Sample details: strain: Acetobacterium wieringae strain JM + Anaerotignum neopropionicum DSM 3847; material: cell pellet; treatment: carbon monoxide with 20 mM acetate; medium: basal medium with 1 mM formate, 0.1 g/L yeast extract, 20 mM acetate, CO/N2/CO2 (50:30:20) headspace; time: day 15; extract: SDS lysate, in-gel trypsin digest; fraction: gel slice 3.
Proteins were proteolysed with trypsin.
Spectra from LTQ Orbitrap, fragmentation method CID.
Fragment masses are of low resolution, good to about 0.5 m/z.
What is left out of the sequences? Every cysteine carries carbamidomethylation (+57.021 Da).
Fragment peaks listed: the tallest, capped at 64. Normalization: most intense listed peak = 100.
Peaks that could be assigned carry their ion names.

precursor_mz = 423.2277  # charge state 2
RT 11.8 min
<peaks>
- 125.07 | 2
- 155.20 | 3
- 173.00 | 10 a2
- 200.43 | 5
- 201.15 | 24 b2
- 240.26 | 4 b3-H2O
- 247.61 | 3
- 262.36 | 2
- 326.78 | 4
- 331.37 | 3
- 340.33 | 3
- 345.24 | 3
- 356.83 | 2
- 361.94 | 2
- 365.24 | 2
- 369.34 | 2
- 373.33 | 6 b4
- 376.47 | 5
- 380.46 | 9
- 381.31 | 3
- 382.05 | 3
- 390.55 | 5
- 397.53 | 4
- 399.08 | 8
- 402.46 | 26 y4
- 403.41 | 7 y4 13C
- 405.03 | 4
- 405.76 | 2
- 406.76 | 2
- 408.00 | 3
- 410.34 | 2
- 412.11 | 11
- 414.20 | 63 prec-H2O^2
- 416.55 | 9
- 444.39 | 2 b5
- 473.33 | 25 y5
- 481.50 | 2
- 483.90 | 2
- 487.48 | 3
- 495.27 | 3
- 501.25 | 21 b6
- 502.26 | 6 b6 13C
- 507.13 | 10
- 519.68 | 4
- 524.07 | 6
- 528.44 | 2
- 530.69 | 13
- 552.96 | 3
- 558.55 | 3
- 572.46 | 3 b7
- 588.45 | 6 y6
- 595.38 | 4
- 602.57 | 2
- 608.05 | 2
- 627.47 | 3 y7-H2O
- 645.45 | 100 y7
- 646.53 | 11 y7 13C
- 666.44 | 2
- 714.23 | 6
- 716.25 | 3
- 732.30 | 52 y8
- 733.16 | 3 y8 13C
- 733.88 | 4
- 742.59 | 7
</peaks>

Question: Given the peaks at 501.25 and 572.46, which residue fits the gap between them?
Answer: The gap is 71.21, which matches alanine (A), residue mass 71.04.

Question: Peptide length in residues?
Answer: 9 residues in total.

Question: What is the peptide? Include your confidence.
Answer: ISGDAGAVR
Confidence in the match: firm